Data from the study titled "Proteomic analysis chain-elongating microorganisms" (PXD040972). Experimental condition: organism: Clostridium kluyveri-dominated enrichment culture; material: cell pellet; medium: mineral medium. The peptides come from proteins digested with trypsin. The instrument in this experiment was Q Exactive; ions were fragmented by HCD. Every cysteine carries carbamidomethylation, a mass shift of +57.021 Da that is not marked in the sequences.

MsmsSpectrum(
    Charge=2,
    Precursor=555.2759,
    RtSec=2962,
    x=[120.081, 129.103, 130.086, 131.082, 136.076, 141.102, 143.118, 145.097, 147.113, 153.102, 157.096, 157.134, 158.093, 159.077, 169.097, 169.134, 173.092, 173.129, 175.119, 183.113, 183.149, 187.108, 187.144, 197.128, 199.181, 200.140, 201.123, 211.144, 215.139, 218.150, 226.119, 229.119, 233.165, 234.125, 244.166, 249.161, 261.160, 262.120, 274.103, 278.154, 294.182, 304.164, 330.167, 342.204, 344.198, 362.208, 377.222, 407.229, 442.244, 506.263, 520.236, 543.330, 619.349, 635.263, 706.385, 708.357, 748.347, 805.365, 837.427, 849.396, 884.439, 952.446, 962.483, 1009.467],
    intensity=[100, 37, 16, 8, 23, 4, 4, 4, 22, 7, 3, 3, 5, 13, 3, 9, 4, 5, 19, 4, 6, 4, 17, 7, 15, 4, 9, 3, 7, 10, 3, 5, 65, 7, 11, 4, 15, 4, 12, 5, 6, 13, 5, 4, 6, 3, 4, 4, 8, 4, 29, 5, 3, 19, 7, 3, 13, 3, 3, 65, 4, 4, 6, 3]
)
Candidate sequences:
1. FITLDSEER	almost certain
Chemical formula: C48H76N12O18; Cleavages seen: 7 of 8; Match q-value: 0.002; Order not fixed by the main ion series: S6-E7
Explained peaks:
| m/z | ion |
|---|---|
| 175.12 | y(1) |
| 304.16 | y(2) |
| 520.24 | y(4) |
| 635.26 | y(5) |
| 748.35 | y(6) |
| 849.40 | y(7) |
| 962.48 | y(8) |
| 261.16 | b(2) |
| 362.21 | b(3) |
| 158.09 | y(1)-17 |
| 344.20 | b(3)-18 |
| 233.17 | a(2) |
| 187.14 | IT-28 internal |
| 197.13 | IT-18 internal |
| 201.12 | LD-28 internal |
| 215.14 | IT internal |
| 229.12 | LD internal |
| 330.17 | TLD internal |
| 120.08 | Imm-F |